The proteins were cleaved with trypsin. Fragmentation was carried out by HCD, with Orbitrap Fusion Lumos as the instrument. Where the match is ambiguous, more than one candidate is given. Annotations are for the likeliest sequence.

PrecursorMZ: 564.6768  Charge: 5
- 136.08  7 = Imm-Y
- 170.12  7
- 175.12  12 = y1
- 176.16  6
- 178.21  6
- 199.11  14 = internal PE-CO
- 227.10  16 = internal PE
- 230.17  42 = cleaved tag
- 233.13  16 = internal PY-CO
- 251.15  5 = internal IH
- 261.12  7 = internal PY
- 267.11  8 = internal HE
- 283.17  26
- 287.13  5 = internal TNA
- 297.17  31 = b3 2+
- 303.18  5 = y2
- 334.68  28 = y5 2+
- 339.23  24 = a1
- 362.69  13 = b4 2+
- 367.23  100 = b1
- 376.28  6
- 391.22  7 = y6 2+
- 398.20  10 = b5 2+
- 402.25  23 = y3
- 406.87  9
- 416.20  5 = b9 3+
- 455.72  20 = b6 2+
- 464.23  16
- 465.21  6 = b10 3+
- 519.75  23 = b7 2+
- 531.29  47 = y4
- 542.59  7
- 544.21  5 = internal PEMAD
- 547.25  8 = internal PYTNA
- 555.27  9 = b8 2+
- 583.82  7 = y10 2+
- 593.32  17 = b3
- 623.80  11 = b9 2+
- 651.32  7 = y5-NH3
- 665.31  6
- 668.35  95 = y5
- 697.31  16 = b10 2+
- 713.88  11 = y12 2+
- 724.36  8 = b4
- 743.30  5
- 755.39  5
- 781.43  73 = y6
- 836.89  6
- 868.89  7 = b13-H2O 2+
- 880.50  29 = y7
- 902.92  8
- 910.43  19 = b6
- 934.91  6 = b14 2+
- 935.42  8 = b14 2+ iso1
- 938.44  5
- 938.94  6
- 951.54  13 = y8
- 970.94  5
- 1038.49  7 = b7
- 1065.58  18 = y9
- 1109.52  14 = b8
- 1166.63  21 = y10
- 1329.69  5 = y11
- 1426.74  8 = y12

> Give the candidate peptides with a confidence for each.
[+229.1629]-HPEMADQAHM[+15.9949]PYTNAVIHEVQR
Estimated confidence: 0.99

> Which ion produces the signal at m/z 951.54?
Assignment for m/z 951.54: y8, i.e. the last 8 residues (AVIHEVQR), charge 1+.

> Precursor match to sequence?
m/z calculated: 564.6769. Resulting error: -0.2 ppm.

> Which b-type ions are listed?
b1, b3, b4, b5, b6, b7, b8, b9, b10 and b14.